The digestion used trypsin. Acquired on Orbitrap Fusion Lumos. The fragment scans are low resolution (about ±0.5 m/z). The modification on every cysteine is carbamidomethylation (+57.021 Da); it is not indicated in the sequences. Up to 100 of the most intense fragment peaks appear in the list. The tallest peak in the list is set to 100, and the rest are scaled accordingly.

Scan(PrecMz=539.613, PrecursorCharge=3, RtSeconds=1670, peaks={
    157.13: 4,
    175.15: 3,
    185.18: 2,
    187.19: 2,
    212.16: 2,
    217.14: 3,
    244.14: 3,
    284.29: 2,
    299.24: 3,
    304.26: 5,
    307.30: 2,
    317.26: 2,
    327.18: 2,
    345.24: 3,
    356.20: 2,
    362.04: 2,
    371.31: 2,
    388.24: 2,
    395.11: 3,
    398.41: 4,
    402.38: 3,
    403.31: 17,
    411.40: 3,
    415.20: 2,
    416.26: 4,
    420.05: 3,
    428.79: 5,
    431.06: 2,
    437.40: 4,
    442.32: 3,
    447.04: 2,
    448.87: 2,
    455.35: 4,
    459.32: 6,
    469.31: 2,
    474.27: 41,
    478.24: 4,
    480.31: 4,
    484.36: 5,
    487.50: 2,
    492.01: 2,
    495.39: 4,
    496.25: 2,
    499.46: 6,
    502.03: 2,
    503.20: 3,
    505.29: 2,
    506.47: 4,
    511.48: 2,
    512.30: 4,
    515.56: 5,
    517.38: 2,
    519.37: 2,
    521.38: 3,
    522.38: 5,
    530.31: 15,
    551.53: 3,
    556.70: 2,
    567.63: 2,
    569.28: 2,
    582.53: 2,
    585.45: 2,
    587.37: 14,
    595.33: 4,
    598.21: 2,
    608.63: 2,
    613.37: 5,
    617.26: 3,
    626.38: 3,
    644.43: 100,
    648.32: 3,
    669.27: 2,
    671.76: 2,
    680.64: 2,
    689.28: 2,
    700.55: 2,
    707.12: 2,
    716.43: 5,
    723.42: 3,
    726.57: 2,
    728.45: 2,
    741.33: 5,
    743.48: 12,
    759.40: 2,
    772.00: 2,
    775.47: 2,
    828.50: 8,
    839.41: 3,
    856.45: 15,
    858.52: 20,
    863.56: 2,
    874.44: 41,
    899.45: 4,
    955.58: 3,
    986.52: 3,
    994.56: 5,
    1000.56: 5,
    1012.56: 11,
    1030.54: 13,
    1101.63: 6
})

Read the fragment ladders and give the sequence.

The precursor is at m/z 539.613, its charge is 3+, and its neutral mass is 1615.817 Da.

y series, C-terminal end first, starting from the mass of water plus a proton (19.018):
y1 175.15: +156.13 = R
y2 304.26: +129.11 = E
y3 403.31: +99.05 = V
y4 474.27: +70.96 = A
y5 587.37: +113.10 = L/I
y6 644.43: +57.06 = G
y7 743.48: +99.05 = V
y8 858.52: +115.04 = D
y9 986.52: +128.00 = K/Q
From the end of the y ladder to the whole peptide (MH+): 630.30 = a gap, not read here

b ladder as read from the N-terminus, with a proton (1.007) as the base:
b 345.24: +344.23 = a gap, not read here
b 416.26: +71.02 = A
b 530.31: +114.05 = perhaps N, or G + G
b 874.44: +344.13 = a gap, not read here
b 1030.54: +156.10 = a gap that could be R, or G + V

Across the two ladders, b 530.31 to the complement of y 986.52: 101.00 = T

What the steps support is [gap 344.23]A[gap 114.05]T(K/Q)DVGLAVER; they leave the rest open. I and L are not distinguished.

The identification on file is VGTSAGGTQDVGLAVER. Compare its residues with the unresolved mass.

VGTS weighs 344.170, for the gap of 344.23.
GG weighs 114.043, for the gap of 114.05.
The whole peptide comes to 1615.817 Da, against 1615.817 measured.

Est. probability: 99%
Labelled peaks: 175.15 is y1; 304.26 is y2; 403.31 is y3; 474.27 is y4; 587.37 is y5; 644.43 is y6; 743.48 is y7; 858.52 is y8; 986.52 is y9; 345.24 is b4; 416.26 is b5; 530.31 is b7; 874.44 is b10; 1030.54 is b12; 626.38 is y6-H2O; 327.18 is b4-H2O; 512.30 is b7-H2O; 856.45 is b10-H2O; 1012.56 is b12-H2O